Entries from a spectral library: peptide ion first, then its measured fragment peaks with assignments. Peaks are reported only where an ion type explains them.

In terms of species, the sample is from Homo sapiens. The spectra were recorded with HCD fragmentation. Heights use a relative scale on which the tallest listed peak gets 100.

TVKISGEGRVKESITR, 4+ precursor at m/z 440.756
102.0545 3 Imm-E
173.1276 84 a2
175.1184 5 y1
195.1282 2 y3(2+)
201.1223 17 b2
228.1694 4 internal VK
242.1857 2 internal KI
259.1404 2 y2-NH3
276.1654 14 y2
329.2138 2 b3
341.2520 2 internal VKI
349.2075 9 y9(3+)
389.2494 6 y3
390.7254 10 y14(4+)
390.9750 7 y14(4+)+i
415.4909 6 y15(4+)
415.7431 2 y15(4+)+i
436.2516 14 prec-H2O(4+)
436.5011 16 prec-NH3(4+)
476.2799 16 y4
477.9335 10 y13(3+)
520.6310 82 y14(3+)
523.3071 13 y9(2+)
553.6523 9 y15(3+)
587.8253 6 y10(2+)
605.3287 4 y5
607.3361 2 y11-H2O(2+)
607.8293 2 y11-NH3(2+)
616.3384 25 y11(2+)
650.8485 10 y12-H2O(2+)
659.8535 100 y12(2+)
707.3922 4 y13-H2O(2+)
716.3961 50 y13(2+)
Match probability: 99%

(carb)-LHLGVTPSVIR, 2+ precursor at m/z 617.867
110.0715 100 Imm-H
129.1026 1 a1
175.1191 17 y1
223.1551 31 internal HL-CO
251.1500 54 internal HL
266.1612 8 a2
271.1781 3 y2-NH3
284.1601 2 internal PSV
294.1557 95 b2
308.1701 1 internal HLG
379.2428 3 a3
407.2394 11 b3
464.2635 6 b4
539.8214 7 y10(2+)
554.3289 5 y5-NH3
563.3289 1 b5
571.3563 13 y5
655.3751 1 y6-NH3
672.4037 15 y6
771.4697 9 y7
810.4798 3 y8-H2O
811.4684 1 y8-NH3
828.4920 91 y8
941.5764 54 y9
Match probability: 99%

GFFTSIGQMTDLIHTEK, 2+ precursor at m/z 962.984
101.0716 7 Imm-Q
102.0557 7 Imm-E
110.0722 10 Imm-H
120.0813 100 Imm-F
129.1026 17 y1-H2O
130.0868 7 y1-NH3
147.1133 17 y1
173.1284 9 internal SI-CO
177.1026 16 a2
186.0880 13 internal GQ
201.1231 10 internal SI
205.0976 18 b2
221.1289 8 internal FT-CO
231.1137 8 internal FT-H2O
249.1245 13 internal FT
352.1665 19 b3
377.2034 14 y3
435.2031 7 b4-H2O
453.2132 15 b4
496.2508 9 y4-H2O
514.2627 40 y4
522.2343 16 b5-H2O
540.2472 7 b5
627.3468 10 y5
635.3197 10 b6-H2O
693.3514 7 y12(2+)
740.4352 11 y6
787.3950 8 y14(2+)
855.4470 8 y7
953.9725 7 prec-H2O(2+)
956.5065 17 y8
1087.5490 20 y9
1198.5924 10 y10-NH3
1215.6171 9 y10
1255.6073 9 y11-NH3
1272.6261 74 y11
1385.7068 17 y12
1472.7382 17 y13
1573.7854 8 y14
1574.7849 9 y14+i
Match probability: 99%